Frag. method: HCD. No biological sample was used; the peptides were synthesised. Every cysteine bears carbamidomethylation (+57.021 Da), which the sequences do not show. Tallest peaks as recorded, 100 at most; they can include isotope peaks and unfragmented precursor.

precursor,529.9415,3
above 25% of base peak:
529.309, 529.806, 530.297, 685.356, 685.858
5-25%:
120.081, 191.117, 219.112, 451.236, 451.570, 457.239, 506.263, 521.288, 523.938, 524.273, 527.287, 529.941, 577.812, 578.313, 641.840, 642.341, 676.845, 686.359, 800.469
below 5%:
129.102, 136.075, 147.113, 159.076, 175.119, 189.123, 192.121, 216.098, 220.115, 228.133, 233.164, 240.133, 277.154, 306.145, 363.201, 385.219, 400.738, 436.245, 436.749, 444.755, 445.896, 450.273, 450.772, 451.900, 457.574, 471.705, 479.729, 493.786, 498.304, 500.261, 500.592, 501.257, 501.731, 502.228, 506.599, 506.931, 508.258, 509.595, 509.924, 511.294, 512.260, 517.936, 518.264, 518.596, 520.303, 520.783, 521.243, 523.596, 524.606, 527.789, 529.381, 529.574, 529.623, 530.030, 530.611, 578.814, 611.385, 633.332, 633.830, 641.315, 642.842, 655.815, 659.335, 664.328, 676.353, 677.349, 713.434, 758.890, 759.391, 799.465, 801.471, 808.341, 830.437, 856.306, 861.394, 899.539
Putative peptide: AFSQTSQLARHWR (high, 99%)
Mods: none
Formula: C70H106N24O19
Calculated mass: 1586.8066 Da
Precursor error: -2.5 ppm
Explained intensity: 57%
Backbone bonds with an ion: 7 of 12
Order taken from the database: S6-L8, A9-W12
Fragment assignments:
y1	175.119
y5++	363.201
y8++	527.287
y9++	577.812
y10++	641.840
y11++	685.356
y11+++	457.239
y12++	758.890
y12+++	506.263
b2	219.112
b3	306.145
y10-NH3++	633.332
y11-H2O++	676.353
y11-NH3++	676.845
a2	191.117
prec-H2O+++	523.938
prec+++	529.941
int SQ	216.098
immonium F	120.081
a2 isotope	192.121
b2 isotope	220.115
y11+++ isotope	457.574
y12+++ isotope	506.599
y12+++ 2nd isotope	506.931
prec-H2O+++ isotope	524.273
prec-H2O+++ 2nd isotope	524.606
y8++ isotope	527.789
y9++ isotope	578.313
y9++ 2nd isotope	578.814
y10-NH3++ isotope	633.830
y10++ isotope	642.341
y10++ 2nd isotope	642.842
y11-NH3++ isotope	677.349
y11++ isotope	685.858
y11++ 2nd isotope	686.359
y12++ isotope	759.391